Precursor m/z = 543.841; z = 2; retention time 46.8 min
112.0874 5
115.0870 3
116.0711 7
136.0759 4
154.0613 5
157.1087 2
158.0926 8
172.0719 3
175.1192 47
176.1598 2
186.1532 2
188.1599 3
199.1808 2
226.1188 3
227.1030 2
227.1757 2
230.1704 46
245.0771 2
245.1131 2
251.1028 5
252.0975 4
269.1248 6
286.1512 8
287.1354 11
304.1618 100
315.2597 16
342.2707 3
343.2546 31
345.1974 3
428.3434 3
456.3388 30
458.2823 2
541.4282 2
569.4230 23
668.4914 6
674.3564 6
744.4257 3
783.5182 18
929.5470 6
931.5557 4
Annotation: 175.1192 [y1 +R] | 304.1618 [y2 +E] | 744.4257 [y6] | 343.2546 [b1 +(+229.16)-I] | 456.3388 [b2 +L] | 569.4230 [b3 +L] | 668.4914 [b4 +V] | 783.5182 [b5 +D] | 157.1087 [y1-H2O] | 158.0926 [y1-NH3] | 286.1512 [y2-H2O] | 287.1354 [y2-NH3] | 315.2597 [a1] | 428.3434 [a2] | 541.4282 [a3] | 199.1808 [int(LL-CO)] | 227.1757 [int(LL)] | 245.0771 [int(DE)] | 112.0874 [imm R-NH3] | 230.1704 [tag ion]
Candidates, best first: {"(+229.16)-ILLVDER": "99%"}
Backbone bonds with an ion: 6 of 6
Protein: CCR4-NOT transcription complex subunit 1 (Cnot1, Q6ZQ08)
Taxon: Mus musculus
Neutral mass: 1085.667 Da
Order not shown by the fragments: none

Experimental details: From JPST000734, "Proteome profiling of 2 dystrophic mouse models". Sample source (organism): Mus musculus. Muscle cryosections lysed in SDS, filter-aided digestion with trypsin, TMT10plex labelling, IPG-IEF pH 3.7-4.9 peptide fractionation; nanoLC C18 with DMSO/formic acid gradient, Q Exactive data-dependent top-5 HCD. Conditions of this sample: strain: C57BL/6 background; material: tibialis anterior muscle; health: mixed: healthy and Duchenne muscular dystrophy models; time: 16 weeks of age; multiplexed genotypes: wild type, mdx, mdx52 (3 mice each); fraction: IEF fraction 44. Proteins were cut into peptides with trypsin. Instrument = Q Exactive; fragmentation = HCD.